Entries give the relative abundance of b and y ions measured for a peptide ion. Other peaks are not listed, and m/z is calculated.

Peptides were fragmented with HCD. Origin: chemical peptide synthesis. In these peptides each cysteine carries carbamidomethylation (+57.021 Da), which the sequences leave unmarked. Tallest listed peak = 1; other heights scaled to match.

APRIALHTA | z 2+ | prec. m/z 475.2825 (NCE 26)
191.103;0.28 "y(2)+" / 325.198;0.02 "b(3)+" / 328.162;0.11 "y(3)+" / 380.235;1.00 "b(7)++" / 430.759;0.89 "b(8)++" /
438.282;0.01 "b(4)+" / 439.764;0.21 "y(8)++" / 441.246;0.01 "y(4)+" / 509.319;0.07 "b(5)+" / 622.404;0.79 "b(6)+" /
625.367;0.02 "y(6)+" / 759.462;0.37 "b(7)+"

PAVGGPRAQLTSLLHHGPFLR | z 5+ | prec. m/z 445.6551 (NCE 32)
169.097;0.43 "b(2)+" / 175.119;0.13 "y(1)+" / 266.666;0.04 "y(4)++" / 268.166;0.12 "b(3)+" / 288.203;0.05 "y(2)+" /
295.176;0.02 "y(5)++" / 318.185;0.04 "b(7)++" / 325.187;0.05 "b(4)+" / 326.187;0.03 "y(8)+++" / 353.703;0.08 "b(8)++" /
363.706;0.31 "y(6)++" / 363.882;0.05 "y(9)+++" / 382.208;0.03 "b(5)+" / 392.893;0.03 "y(10)+++" / 417.733;0.88 "b(9)++" /
432.235;0.49 "y(7)++" / 435.271;0.08 "y(3)+" / 474.275;0.16 "b(10)++" / 488.777;0.25 "y(8)++" / 524.799;0.02 "b(11)++" /
532.324;0.16 "y(4)+" / 545.319;0.15 "y(9)++" / 568.315;0.05 "b(12)++" / 588.835;0.58 "y(10)++" / 589.346;1.00 "y(5)+" /
635.362;0.02 "b(7)+" / 639.359;0.17 "y(11)++" / 653.034;0.07 "y(18)+++" / 681.399;0.02 "b(14)++" / 706.399;0.04 "b(8)+" /
726.405;0.60 "y(6)+" / 834.458;0.11 "b(9)+" / 863.464;0.13 "y(7)+" / 947.542;0.02 "b(10)+" / 976.548;0.03 "y(8)+"

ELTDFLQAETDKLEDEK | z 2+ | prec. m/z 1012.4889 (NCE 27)
147.113;0.20 "y(1)+" / 243.134;0.22 "b(2)+" / 276.155;0.72 "y(2)+" / 344.182;0.05 "b(3)+" / 391.182;0.33 "y(3)+" /
459.209;0.26 "b(4)+" / 520.225;0.29 "y(4)+" / 589.283;0.12 "y(10)++" / 606.277;0.55 "b(5)+" / 633.309;0.24 "y(5)+" /
653.312;0.07 "y(11)++" / 709.854;0.12 "y(12)++" / 719.361;0.32 "b(6)+" / 761.404;0.32 "y(6)+" / 783.388;0.48 "y(13)++" /
817.401;0.02 "b(14)++" / 840.902;0.19 "y(14)++" / 847.420;0.18 "b(7)+" / 874.915;0.03 "b(15)++" / 876.431;0.17 "y(7)+" /
891.426;0.56 "y(15)++" / 918.457;0.14 "b(8)+" / 947.968;0.10 "y(16)++" / 977.479;0.39 "y(8)+" / 1047.499;0.05 "b(9)+" /
1106.521;0.53 "y(9)+" / 1177.558;1.00 "y(10)+" / 1263.574;0.05 "b(11)+" / 1305.617;0.68 "y(11)+" / 1391.669;0.03 "b(12)+" /
1418.701;0.45 "y(12)+" / 1504.753;0.09 "b(13)+" / 1565.769;0.14 "y(13)+" / 1633.796;0.11 "b(14)+" / 1680.796;0.08 "y(14)+" /
1748.823;0.23 "b(15)+" / 1781.844;0.07 "y(15)+" / 1877.865;0.05 "b(16)+"

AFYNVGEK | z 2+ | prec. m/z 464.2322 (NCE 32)
147.113;0.10 "y(1)+" / 219.113;0.19 "b(2)+" / 276.155;0.05 "y(2)+" / 333.177;0.34 "y(3)+" / 382.176;0.01 "b(3)+" /
428.714;0.03 "y(7)++" / 432.245;0.25 "y(4)+" / 496.219;0.01 "b(4)+" / 546.288;0.33 "y(5)+" / 595.287;0.01 "b(5)+" /
709.352;1.00 "y(6)+" / 856.420;0.11 "y(7)+"

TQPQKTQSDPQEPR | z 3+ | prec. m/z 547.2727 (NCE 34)
175.119;0.02 "y(1)+" / 230.114;0.58 "b(2)+" / 272.172;0.33 "y(2)+" / 313.666;0.15 "y(5)++" / 401.214;0.04 "y(3)+" /
529.273;0.05 "y(4)+" / 583.320;0.05 "b(5)+" / 593.297;0.20 "y(10)++" / 626.326;0.84 "y(5)+" / 657.326;0.06 "y(11)++" /
705.852;1.00 "y(12)++" / 741.353;0.07 "y(6)+" / 828.385;0.11 "y(7)+" / 956.443;0.11 "y(8)+" / 1057.491;0.23 "y(9)+" /
1185.586;0.13 "y(10)+"

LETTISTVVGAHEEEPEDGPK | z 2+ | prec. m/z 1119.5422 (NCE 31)
147.113;0.03 "y(1)+" / 243.134;0.40 "b(2)+" / 244.166;0.15 "y(2)+" / 301.187;0.83 "y(3)+" / 344.182;0.14 "b(3)+" /
416.214;0.16 "y(4)+" / 445.229;0.18 "b(4)+" / 545.257;0.04 "y(5)+" / 558.313;0.14 "b(5)+" / 583.752;0.04 "y(10)++" /
642.309;0.98 "y(6)+" / 645.345;0.05 "b(6)+" / 647.781;0.07 "y(12)++" / 697.315;0.11 "y(13)++" / 746.393;0.04 "b(7)+" /
746.849;0.05 "y(14)++" / 771.352;0.21 "y(7)+" / 797.373;0.08 "y(15)++" / 840.889;0.23 "y(16)++" / 897.431;0.07 "y(17)++" /
900.395;0.18 "y(8)+" / 944.530;0.03 "b(9)+" / 947.955;0.09 "y(18)++" / 998.479;0.16 "y(19)++" / 1029.437;0.28 "y(9)+" /
1072.589;0.03 "b(11)+" / 1166.496;0.53 "y(10)+" / 1209.647;0.08 "b(12)+" / 1237.533;0.25 "y(11)+" / 1294.555;1.00 "y(12)+" /
1338.690;0.06 "b(13)+" / 1393.623;0.75 "y(13)+" / 1467.733;0.05 "b(14)+" / 1492.691;0.28 "y(14)+" / 1593.739;0.19 "y(15)+" /
1596.775;0.14 "b(15)+" / 1680.771;0.46 "y(16)+" / 1793.855;0.05 "y(17)+" / 1937.897;0.09 "b(18)+" / 1994.919;0.03 "b(19)+"

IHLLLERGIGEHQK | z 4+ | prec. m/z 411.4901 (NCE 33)
147.113;0.34 "y(1)+" / 206.619;0.13 "y(3)++" / 251.150;1.00 "b(2)+" / 271.140;0.03 "y(4)++" / 275.171;0.13 "y(2)+" /
364.234;0.29 "b(3)+" / 389.547;0.03 "y(10)+++" / 411.243;0.22 "b(11)+++" / 462.754;0.05 "y(8)++" / 466.787;0.07 "b(8)++" /
477.318;0.08 "b(4)+" / 510.623;0.18 "y(13)+++" / 527.275;0.19 "y(9)++" / 583.817;0.74 "y(10)++" / 598.294;0.12 "y(5)+" /
640.359;0.72 "y(11)++" / 696.902;0.07 "y(12)++" / 765.431;0.04 "y(13)++"

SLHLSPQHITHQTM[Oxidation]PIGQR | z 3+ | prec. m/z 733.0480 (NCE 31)
175.119;0.19 "y(1)+" / 201.123;0.08 "b(2)+" / 338.182;1.00 "b(3)+" / 360.199;0.09 "y(3)+" / 450.738;0.12 "b(8)++" /
451.266;0.20 "b(4)+" / 538.298;0.22 "b(5)+" / 542.272;0.15 "y(9)++" / 570.336;0.28 "y(5)+" / 690.363;0.05 "b(12)++" /
717.867;0.13 "y(12)++" / 818.419;0.17 "y(7)+" / 830.423;0.31 "y(14)++" / 873.939;0.56 "y(15)++" / 900.469;0.10 "b(8)+" /
930.481;0.32 "y(16)++" / 946.477;0.16 "y(8)+" / 999.010;0.07 "y(17)++" / 1083.536;0.07 "y(9)+" / 1184.584;0.21 "y(10)+"

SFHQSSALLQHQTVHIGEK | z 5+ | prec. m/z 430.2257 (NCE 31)
147.113;0.68 "y(1)+" / 276.155;0.08 "y(2)+" / 292.164;0.23 "y(5)++" / 333.177;0.69 "y(3)+" / 350.189;0.08 "y(9)+++" /
372.167;0.28 "b(3)+" / 430.570;0.40 "y(11)+++" / 446.261;0.55 "y(4)+" / 468.265;0.21 "y(12)+++" / 500.225;0.27 "b(4)+" /
524.780;1.00 "y(9)++" / 583.320;0.34 "y(5)+" / 587.257;0.07 "b(5)+" / 588.810;0.08 "y(10)++" / 645.352;0.34 "y(11)++" /
701.894;0.19 "y(12)++" / 783.436;0.32 "y(7)+" / 911.495;0.26 "y(8)+" / 1048.553;0.10 "y(9)+"

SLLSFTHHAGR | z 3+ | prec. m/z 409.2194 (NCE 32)
175.119;0.37 "y(1)+" / 201.123;0.60 "b(2)+" / 220.622;0.09 "y(4)++" / 232.140;0.12 "y(2)+" / 289.151;0.52 "y(5)++" /
303.178;0.38 "y(3)+" / 339.675;0.35 "y(6)++" / 413.209;0.31 "y(7)++" / 440.236;1.00 "y(4)+" / 456.725;0.73 "y(8)++" /
513.267;0.37 "y(9)++" / 569.809;0.02 "y(10)++" / 577.295;0.54 "y(5)+" / 678.343;0.44 "y(6)+" / 825.411;0.17 "y(7)+" /
912.443;0.16 "y(8)+"

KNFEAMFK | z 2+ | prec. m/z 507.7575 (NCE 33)
147.113;1.00 "y(1)+" / 243.145;0.14 "b(2)+" / 294.181;0.87 "y(2)+" / 390.214;0.06 "b(3)+" / 425.222;0.31 "y(3)+" /
496.259;0.48 "y(4)+" / 519.256;0.06 "b(4)+" / 590.293;0.20 "b(5)+" / 625.301;0.29 "y(5)+" / 721.334;0.26 "b(6)+" /
772.370;0.61 "y(6)+" / 868.402;0.10 "b(7)+" / 886.413;0.93 "y(7)+"

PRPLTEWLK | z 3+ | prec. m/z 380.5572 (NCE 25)
127.584;0.03 "b(2)++" / 147.113;0.64 "y(1)+" / 176.111;0.04 "b(3)++" / 223.642;0.04 "y(3)++" / 232.653;0.29 "b(4)++" /
254.161;0.84 "b(2)+" / 260.197;0.39 "y(2)+" / 283.176;0.34 "b(5)++" / 288.163;0.01 "y(4)++" / 338.687;0.23 "y(5)++" /
347.698;0.16 "b(6)++" / 351.214;0.12 "b(3)+" / 395.229;0.01 "y(6)++" / 440.737;0.14 "b(7)++" / 443.755;0.37 "y(7)++" /
446.276;0.79 "y(3)+" / 464.298;1.00 "b(4)+" / 497.279;0.05 "b(8)++" / 521.806;0.49 "y(8)++" / 565.346;0.27 "b(5)+" /
575.319;0.90 "y(4)+" / 676.366;0.75 "y(5)+" / 694.388;0.51 "b(6)+" / 789.451;0.11 "y(6)+" / 880.468;0.23 "b(7)+" /
886.503;0.03 "y(7)+"

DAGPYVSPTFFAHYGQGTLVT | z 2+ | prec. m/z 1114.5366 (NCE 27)
341.146;0.18 "b(4)+" / 504.209;0.38 "b(5)+" / 603.277;0.63 "b(6)+" / 690.309;0.40 "b(7)+" / 948.931;0.12 "b(18)++" /
975.489;0.12 "y(9)+" / 992.994;0.10 "y(18)++" / 1005.473;0.12 "b(19)++" / 1046.526;0.22 "y(10)+" / 1340.663;0.11 "y(12)+" /
1441.711;0.12 "y(13)+" / 1538.764;1.00 "y(14)+" / 1625.796;0.99 "y(15)+" / 1724.864;0.26 "y(16)+"